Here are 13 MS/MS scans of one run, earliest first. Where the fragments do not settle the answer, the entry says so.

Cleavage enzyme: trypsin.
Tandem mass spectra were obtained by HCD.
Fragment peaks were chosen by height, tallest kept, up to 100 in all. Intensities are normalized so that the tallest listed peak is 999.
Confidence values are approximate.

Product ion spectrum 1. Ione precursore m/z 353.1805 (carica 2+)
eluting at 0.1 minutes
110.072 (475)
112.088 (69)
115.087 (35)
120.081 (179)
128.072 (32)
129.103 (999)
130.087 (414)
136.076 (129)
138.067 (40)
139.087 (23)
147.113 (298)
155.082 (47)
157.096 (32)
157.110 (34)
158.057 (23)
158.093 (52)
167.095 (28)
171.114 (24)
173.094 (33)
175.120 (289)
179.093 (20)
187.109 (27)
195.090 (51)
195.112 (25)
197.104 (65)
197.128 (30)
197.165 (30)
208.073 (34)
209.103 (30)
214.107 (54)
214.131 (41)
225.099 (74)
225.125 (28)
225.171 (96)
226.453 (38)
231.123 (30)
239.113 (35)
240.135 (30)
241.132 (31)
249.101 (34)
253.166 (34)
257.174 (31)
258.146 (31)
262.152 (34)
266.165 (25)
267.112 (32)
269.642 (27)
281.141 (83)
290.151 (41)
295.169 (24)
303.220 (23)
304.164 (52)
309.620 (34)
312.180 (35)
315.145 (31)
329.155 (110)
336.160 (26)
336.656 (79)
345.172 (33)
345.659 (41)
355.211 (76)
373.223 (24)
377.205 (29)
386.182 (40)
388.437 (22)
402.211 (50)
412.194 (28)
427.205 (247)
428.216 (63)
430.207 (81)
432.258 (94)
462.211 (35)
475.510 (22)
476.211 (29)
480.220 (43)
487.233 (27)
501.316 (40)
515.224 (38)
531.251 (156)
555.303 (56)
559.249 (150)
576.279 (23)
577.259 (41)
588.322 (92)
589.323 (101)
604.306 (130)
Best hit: no confident match
Measured neutral mass: 704.346 Da

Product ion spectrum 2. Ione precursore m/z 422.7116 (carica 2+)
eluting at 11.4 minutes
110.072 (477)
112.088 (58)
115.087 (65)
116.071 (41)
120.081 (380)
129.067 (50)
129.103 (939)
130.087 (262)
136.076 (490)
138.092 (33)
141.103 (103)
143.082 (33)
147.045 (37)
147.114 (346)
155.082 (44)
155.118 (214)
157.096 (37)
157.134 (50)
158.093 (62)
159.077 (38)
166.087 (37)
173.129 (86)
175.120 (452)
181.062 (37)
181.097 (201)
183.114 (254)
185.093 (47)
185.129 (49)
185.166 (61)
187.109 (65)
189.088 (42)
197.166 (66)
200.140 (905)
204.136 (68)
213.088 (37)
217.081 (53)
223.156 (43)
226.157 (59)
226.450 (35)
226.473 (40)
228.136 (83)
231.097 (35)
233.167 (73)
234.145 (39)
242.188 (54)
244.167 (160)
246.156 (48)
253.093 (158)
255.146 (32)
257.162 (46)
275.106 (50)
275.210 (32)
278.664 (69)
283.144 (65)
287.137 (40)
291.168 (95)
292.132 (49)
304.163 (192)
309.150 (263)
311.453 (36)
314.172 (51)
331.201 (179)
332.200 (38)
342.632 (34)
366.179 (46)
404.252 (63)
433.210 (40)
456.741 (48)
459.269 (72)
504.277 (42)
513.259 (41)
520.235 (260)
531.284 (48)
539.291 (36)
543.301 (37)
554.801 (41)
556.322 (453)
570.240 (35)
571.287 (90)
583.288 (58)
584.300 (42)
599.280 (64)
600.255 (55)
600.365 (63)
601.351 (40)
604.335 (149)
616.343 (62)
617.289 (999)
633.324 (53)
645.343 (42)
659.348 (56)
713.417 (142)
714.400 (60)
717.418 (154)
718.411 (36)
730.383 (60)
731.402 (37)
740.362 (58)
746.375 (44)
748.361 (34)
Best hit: NLPSEER, fairly high, 95%
Elemental formula: C34H57N11O14
Measured neutral mass: 843.409 Da
Order not shown by the fragments: none
Fragment ions: 112.088 -> imm. R-NH3, 158.093 -> y1-NH3, 175.120 -> y1, 200.140 -> a2, 228.136 -> b2, 287.137 -> y2-NH3, 304.163 -> y2, 309.150 -> y5++, 433.210 -> y3, 520.235 -> y4, 599.280 -> y5-H2O, 600.255 -> y5-NH3, 617.289 -> y5, 730.383 -> y6

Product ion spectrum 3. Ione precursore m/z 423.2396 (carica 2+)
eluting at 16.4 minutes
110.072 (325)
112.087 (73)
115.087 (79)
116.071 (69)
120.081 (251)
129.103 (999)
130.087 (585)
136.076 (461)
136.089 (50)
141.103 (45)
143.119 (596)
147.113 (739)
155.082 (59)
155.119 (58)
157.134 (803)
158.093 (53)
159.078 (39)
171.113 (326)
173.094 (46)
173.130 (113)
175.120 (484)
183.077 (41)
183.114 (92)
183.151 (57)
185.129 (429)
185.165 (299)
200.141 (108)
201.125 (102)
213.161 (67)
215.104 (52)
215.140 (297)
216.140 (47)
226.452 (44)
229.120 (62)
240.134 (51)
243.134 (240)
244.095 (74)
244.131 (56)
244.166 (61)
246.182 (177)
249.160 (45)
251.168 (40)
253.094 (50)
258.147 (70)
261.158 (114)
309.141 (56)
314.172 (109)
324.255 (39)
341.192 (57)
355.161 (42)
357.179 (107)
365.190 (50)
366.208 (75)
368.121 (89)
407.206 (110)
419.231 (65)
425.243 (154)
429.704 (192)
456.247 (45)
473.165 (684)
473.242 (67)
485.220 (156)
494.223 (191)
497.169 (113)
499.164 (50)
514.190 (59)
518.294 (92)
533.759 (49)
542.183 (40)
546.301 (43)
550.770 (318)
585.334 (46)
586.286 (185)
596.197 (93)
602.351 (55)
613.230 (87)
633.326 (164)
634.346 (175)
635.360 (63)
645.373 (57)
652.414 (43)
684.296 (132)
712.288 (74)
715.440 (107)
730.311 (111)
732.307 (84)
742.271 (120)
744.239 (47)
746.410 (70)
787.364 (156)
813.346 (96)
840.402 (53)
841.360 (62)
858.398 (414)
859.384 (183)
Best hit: VLDVSANK, fairly high, 85%
Elemental formula: C36H64N10O13
Measured neutral mass: 844.465 Da
Order not shown by the fragments: S5-A6
Fragment ions: 129.103 -> y1-H2O, 130.087 -> y1-NH3, 147.113 -> y1, 185.165 -> a2, 213.161 -> b2, 244.131 -> y2-NH3, 261.158 -> y2, 365.190 -> y7-NH3++, 419.231 -> y4, 518.294 -> y5, 585.334 -> b6, 633.326 -> y6, 746.410 -> y7

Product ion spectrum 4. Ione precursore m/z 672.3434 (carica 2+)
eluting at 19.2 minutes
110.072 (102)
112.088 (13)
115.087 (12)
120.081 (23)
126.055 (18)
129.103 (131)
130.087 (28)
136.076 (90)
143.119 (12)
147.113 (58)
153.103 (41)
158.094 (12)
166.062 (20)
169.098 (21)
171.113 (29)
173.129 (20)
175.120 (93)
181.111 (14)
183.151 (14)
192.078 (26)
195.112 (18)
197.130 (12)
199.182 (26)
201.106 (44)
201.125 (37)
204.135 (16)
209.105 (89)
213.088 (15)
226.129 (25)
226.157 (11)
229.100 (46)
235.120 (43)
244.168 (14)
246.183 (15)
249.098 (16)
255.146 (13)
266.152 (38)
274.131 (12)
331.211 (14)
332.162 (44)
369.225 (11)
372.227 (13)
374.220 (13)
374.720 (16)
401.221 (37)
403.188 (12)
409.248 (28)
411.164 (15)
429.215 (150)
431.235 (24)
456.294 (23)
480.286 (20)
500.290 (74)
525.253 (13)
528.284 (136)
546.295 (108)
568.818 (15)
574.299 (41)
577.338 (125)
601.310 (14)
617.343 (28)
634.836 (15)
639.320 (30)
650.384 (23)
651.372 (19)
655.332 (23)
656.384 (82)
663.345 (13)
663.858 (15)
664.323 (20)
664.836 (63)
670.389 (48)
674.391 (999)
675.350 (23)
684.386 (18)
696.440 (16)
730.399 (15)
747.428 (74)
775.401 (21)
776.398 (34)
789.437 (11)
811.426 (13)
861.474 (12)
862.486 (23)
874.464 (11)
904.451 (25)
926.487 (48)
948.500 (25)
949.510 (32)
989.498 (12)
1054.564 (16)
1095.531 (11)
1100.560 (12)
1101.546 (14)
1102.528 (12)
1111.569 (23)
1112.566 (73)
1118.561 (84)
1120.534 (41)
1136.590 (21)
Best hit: none found
Measured neutral mass: 1342.672 Da

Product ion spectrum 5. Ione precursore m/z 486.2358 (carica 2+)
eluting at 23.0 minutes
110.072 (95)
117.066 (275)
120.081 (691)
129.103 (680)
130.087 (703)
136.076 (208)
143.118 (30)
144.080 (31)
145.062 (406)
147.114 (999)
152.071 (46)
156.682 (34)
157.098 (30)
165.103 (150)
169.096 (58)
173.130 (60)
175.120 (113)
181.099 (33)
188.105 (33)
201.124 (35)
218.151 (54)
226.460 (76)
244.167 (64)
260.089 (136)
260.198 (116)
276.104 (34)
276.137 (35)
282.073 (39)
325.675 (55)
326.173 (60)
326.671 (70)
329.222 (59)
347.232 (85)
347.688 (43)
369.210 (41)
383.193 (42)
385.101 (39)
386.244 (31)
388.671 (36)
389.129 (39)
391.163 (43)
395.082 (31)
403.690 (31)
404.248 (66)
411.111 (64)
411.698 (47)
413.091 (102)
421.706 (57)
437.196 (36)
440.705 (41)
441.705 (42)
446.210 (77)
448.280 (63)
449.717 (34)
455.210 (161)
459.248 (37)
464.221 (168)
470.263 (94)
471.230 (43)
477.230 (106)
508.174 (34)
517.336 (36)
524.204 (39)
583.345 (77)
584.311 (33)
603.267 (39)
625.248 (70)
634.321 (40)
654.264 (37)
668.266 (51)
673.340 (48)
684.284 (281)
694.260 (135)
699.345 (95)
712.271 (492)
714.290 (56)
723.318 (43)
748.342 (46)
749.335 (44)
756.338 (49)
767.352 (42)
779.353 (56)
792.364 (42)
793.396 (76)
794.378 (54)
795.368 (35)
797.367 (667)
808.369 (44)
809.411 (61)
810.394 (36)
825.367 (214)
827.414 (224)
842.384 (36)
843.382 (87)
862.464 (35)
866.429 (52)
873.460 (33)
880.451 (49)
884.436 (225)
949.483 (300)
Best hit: no peptide assigned
Measured neutral mass: 970.457 Da

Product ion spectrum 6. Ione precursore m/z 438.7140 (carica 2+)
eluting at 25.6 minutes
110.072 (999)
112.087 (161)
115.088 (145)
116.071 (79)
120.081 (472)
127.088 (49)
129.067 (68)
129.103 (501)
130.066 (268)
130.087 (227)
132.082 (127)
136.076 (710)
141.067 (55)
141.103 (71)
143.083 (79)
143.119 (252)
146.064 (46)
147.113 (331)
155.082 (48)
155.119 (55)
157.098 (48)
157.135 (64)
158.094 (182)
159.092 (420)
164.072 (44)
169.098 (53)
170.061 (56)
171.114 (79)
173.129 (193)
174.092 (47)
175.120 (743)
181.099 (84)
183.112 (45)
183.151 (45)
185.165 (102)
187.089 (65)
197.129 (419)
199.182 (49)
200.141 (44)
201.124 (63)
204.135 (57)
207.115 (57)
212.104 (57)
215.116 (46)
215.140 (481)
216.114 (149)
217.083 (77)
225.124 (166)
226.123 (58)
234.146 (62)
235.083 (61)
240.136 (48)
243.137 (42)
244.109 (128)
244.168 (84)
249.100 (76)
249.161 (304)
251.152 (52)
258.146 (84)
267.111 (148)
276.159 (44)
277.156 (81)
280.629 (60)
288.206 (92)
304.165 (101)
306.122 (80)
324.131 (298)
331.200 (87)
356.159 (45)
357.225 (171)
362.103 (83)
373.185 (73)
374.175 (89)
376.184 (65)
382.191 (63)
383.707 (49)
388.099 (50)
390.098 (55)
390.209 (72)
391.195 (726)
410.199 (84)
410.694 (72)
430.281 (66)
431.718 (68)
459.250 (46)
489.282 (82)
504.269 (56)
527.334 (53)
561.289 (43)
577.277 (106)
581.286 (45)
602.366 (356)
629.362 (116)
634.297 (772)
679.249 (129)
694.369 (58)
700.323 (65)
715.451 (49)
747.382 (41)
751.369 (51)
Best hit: ELGWSER, fairly high, 95%
Elemental formula: C38H57N11O13
Measured neutral mass: 875.413 Da
Order not shown by the fragments: none
Fragment ions: 112.087 -> imm. R-NH3, 158.094 -> y1-NH3, 159.092 -> imm. W, 175.120 -> y1, 215.140 -> a2, 225.124 -> b2-H2O, 243.137 -> b2, 280.629 -> y4-NH3++, 304.165 -> y2, 373.185 -> y3-H2O, 391.195 -> y3, 577.277 -> y4, 634.297 -> y5, 747.382 -> y6

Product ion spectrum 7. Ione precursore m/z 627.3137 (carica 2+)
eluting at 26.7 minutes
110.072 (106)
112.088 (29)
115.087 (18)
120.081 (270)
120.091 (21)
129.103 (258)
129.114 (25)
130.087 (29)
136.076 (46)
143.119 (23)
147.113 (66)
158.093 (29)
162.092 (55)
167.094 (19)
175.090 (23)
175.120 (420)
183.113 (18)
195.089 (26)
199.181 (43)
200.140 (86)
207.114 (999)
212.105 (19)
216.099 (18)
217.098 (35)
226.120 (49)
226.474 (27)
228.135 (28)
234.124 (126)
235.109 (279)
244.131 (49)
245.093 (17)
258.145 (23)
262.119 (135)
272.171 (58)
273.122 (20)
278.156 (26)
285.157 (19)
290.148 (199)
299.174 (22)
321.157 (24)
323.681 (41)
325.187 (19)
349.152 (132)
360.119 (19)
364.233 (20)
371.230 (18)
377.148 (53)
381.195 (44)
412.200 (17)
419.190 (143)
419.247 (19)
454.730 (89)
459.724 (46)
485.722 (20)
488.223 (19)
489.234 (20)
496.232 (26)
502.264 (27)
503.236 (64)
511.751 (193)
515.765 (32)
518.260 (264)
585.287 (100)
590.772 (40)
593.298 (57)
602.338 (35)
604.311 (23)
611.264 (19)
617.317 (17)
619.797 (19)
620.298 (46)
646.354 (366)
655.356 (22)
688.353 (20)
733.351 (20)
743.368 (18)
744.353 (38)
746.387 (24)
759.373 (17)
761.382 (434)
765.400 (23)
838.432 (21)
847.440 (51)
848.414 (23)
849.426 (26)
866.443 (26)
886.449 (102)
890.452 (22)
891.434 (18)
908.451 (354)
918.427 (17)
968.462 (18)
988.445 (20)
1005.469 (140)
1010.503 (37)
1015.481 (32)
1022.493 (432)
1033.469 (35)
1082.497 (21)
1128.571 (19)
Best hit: DKYTMLPETR, low, 45% / KDYTMLPETR, very low, 15%
Measured neutral mass: 1252.613 Da
Fragment ions, assuming the first: 112.088 -> imm. R-NH3, 129.114 -> imm. R, 136.076 -> imm. Y, 158.093 -> y1-NH3, 175.120 -> y1, 226.120 -> b2-H2O, 244.131 -> b2, 299.174 -> y5-H2O++, 502.264 -> y4, 746.387 -> y6, 847.440 -> y7, 849.426 -> b7, 1010.503 -> y8

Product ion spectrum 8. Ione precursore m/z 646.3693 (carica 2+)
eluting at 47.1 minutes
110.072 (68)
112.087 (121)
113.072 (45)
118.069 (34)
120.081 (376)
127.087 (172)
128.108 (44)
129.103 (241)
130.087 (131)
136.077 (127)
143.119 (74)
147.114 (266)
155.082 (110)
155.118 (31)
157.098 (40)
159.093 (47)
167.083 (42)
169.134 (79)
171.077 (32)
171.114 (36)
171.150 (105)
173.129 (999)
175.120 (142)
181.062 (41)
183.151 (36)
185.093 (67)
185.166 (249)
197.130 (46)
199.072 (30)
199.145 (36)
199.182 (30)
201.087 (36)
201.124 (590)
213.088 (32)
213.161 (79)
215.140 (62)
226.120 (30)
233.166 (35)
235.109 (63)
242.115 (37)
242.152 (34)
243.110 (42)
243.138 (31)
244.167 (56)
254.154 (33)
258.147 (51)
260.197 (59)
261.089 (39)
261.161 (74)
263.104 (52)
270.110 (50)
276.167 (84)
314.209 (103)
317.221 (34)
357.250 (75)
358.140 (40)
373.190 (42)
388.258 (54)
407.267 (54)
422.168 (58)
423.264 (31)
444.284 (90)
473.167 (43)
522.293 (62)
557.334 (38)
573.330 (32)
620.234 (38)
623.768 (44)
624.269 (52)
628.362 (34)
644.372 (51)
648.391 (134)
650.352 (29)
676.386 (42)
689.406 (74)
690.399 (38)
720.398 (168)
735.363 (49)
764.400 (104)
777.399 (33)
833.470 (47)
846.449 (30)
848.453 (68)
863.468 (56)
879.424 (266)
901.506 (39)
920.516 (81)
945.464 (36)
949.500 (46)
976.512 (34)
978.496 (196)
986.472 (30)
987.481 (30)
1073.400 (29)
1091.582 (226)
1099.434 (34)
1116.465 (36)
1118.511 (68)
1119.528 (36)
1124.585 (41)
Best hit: no confident match
Measured neutral mass: 1290.724 Da
Some peaks fit a peptide that may have been co-isolated: TVLVDNQDFLK (2+), giving 147.114 -> y1, 201.124 -> b2, 260.197 -> y2, 314.209 -> b3, 407.267 -> y3, 522.293 -> y4, 650.352 -> y5, 879.424 -> y7

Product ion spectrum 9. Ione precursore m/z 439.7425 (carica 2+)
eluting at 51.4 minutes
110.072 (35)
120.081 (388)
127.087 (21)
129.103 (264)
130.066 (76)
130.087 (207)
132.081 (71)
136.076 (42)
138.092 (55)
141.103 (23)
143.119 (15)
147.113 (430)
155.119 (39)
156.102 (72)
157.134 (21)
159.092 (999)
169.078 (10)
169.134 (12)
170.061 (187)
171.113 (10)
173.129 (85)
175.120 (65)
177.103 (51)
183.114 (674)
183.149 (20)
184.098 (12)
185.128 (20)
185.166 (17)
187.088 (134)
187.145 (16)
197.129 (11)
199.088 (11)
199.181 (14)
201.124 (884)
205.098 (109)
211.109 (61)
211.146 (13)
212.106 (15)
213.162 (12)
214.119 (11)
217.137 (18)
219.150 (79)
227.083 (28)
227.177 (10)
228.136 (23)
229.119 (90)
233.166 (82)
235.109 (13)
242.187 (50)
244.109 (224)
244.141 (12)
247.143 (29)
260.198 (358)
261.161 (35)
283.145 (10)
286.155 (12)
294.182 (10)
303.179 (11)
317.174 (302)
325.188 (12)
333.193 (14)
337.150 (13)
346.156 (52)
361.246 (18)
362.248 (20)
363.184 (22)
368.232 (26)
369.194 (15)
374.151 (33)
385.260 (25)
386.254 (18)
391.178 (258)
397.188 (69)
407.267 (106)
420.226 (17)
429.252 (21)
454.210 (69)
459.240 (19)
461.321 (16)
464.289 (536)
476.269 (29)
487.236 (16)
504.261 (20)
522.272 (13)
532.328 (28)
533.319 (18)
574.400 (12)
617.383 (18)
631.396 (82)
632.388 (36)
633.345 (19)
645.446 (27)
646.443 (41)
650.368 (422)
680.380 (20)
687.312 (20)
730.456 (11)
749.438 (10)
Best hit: EVWGFLK, fairly high, 95%
Elemental formula: C44H63N9O10
Measured neutral mass: 877.470 Da
Order not shown by the fragments: none
Fragment ions: 120.081 -> imm. F, 129.103 -> y1-H2O, 130.087 -> y1-NH3, 147.113 -> y1, 159.092 -> imm. W, 177.103 -> GF-CO internal, 201.124 -> a2, 205.098 -> GF internal, 211.109 -> b2-H2O, 229.119 -> b2, 233.166 -> FL-CO internal, 242.187 -> y2-H2O, 244.109 -> WG internal, 260.198 -> y2, 261.161 -> FL internal, 286.155 -> VW internal, 317.174 -> y5-NH3++, 391.178 -> WGF internal, 397.188 -> b3-H2O, 407.267 -> y3, 454.210 -> b4-H2O, 464.289 -> y4, 504.261 -> WGFL internal, 633.345 -> y5-NH3, 650.368 -> y5, 749.438 -> y6

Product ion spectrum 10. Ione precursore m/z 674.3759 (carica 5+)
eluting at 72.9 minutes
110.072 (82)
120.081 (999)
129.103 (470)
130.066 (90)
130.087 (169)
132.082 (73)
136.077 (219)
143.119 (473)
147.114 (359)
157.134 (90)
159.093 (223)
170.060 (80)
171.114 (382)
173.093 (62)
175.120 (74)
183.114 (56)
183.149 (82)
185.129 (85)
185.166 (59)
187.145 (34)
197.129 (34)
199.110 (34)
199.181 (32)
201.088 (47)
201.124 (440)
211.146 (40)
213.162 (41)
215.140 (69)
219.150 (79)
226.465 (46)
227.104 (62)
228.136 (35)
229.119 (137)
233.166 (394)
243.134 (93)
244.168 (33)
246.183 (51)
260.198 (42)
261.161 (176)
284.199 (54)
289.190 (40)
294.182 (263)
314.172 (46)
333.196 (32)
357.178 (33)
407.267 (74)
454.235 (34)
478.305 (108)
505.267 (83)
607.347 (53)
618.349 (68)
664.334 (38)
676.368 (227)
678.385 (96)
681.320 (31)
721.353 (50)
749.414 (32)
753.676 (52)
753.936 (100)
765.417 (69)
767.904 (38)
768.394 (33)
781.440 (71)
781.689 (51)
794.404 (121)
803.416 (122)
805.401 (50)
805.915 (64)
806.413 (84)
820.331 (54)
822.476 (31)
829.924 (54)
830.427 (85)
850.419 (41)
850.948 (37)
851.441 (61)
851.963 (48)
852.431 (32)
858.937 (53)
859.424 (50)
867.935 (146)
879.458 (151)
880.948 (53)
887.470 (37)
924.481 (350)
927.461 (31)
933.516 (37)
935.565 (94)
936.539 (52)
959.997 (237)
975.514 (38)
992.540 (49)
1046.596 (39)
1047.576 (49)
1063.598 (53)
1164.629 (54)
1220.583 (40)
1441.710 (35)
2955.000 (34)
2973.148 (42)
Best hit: no peptide assigned
Measured neutral mass: 3366.843 Da

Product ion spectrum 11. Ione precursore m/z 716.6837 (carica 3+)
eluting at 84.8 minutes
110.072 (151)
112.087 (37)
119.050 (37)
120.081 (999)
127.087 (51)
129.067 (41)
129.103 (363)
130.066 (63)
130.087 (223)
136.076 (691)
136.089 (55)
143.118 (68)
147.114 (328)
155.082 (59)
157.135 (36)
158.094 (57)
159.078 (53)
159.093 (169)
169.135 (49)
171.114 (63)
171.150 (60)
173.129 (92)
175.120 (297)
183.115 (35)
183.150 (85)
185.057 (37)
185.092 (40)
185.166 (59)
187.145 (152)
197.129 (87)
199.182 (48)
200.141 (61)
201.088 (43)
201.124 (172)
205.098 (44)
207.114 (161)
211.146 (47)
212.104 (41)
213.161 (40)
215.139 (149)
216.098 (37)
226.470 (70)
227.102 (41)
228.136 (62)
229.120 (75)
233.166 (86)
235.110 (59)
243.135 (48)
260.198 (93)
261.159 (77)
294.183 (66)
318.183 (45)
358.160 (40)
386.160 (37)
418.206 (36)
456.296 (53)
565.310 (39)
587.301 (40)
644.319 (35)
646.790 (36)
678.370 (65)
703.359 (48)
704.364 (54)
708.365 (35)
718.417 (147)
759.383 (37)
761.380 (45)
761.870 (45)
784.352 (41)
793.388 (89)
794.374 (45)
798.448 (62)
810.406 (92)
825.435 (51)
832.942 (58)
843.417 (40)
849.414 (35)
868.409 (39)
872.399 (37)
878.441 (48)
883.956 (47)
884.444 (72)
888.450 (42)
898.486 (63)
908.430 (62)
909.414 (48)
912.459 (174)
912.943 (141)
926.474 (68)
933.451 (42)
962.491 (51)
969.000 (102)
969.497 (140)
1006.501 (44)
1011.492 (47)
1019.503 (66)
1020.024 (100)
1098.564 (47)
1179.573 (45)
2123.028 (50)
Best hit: unknown
Measured neutral mass: 2147.029 Da

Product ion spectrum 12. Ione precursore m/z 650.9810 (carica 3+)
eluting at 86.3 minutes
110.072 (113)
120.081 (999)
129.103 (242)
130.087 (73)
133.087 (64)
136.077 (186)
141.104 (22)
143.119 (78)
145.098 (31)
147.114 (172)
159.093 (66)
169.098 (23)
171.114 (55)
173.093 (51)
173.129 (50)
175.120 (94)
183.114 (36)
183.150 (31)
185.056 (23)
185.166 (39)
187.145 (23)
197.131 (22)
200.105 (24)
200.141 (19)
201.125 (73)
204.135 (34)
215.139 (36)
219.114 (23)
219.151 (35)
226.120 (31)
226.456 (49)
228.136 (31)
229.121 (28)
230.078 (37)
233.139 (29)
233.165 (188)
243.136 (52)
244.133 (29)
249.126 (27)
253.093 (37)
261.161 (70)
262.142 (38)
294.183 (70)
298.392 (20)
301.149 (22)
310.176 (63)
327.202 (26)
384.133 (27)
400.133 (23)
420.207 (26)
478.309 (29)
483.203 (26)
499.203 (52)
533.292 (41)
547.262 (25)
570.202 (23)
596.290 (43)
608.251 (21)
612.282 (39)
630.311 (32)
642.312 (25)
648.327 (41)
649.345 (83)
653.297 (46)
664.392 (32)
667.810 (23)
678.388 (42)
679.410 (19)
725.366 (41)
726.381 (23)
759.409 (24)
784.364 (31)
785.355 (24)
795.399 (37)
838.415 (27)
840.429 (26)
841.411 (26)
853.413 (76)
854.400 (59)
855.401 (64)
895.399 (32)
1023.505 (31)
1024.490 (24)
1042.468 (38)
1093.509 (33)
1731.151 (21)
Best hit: none found
Measured neutral mass: 1949.921 Da

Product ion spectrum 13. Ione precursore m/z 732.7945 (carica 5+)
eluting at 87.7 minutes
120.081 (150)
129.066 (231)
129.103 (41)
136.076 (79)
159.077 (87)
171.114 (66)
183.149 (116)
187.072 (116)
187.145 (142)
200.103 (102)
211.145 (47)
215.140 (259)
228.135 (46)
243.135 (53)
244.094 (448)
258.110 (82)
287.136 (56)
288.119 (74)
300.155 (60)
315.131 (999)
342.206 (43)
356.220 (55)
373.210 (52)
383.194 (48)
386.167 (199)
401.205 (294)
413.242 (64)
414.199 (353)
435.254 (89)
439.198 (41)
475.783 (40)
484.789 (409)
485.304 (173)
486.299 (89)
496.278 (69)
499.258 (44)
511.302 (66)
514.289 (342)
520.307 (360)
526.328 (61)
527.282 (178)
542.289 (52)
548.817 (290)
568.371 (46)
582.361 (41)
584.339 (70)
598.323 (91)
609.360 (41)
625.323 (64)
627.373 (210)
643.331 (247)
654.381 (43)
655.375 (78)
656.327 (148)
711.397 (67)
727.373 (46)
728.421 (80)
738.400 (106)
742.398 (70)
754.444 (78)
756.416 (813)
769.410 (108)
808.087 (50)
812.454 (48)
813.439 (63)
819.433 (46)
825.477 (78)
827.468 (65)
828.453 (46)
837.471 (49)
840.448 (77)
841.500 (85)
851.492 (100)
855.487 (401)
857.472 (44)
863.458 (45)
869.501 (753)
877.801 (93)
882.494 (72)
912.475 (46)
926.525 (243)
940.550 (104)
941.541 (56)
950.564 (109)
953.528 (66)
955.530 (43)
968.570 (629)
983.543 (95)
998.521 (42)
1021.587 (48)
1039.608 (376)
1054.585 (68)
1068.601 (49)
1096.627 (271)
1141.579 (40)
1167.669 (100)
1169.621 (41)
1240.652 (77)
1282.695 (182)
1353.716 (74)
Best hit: unknown
Measured neutral mass: 3658.936 Da